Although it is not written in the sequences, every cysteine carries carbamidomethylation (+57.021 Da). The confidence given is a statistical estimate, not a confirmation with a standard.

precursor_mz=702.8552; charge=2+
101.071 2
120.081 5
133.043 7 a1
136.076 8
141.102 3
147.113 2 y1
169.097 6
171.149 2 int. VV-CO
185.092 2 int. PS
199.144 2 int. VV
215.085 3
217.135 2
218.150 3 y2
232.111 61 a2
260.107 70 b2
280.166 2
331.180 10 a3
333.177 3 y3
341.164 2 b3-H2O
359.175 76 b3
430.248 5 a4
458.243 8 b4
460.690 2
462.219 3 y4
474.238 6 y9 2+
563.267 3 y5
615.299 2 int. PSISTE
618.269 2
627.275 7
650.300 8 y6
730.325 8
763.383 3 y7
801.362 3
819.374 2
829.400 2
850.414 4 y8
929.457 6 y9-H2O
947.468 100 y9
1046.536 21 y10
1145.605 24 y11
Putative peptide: CVVVPSISTEDAK - 99%
Mods: only the fixed ones | Backbone bonds with an ion: 11 of 12 | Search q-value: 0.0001 | Organism: Synechocystis sp. | Neutral mass: 1403.696 Da | Residues the ladder does not order: C1-V2

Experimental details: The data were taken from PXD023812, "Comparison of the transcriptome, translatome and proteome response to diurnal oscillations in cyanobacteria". Organism(s): Synechocystis sp. PCC 6803 substr. GT-I. Sample details: strain: PCC 6803 substrain GT-I; material: cells; medium: BG-11; setting: turbidostat photobioreactor, artificial day-night light regime, 7% CO2. Digestion was done with trypsin. Acquired on Q Exactive HF with HCD.